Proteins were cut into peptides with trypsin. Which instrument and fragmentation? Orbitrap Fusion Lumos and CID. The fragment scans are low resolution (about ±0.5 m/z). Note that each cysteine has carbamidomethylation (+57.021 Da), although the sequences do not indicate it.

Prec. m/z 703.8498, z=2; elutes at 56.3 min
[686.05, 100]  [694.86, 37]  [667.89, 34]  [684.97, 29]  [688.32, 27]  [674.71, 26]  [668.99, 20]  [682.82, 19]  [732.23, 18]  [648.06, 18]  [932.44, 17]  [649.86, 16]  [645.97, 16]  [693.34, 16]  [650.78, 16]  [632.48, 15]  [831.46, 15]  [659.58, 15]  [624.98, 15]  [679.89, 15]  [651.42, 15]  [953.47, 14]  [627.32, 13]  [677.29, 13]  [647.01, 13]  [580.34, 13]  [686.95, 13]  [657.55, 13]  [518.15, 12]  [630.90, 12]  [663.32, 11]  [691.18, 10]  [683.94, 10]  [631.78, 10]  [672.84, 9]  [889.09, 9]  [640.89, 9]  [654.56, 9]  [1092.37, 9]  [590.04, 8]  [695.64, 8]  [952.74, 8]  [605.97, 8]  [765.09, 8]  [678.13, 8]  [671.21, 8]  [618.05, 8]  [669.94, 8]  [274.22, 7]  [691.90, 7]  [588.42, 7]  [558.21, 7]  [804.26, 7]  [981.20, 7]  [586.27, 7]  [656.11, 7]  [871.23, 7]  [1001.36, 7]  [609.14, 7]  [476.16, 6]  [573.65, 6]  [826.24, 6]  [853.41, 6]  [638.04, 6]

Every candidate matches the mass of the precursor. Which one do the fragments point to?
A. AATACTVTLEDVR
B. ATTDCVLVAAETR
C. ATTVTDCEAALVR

A fits best.

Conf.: 0.99
Peak labels: 274.22 y2; 518.15 y4; 732.23 y6; 831.46 y7; 932.44 y8; 1092.37 y9; 558.21 b6-H2O; 694.86 precursor-H2O^2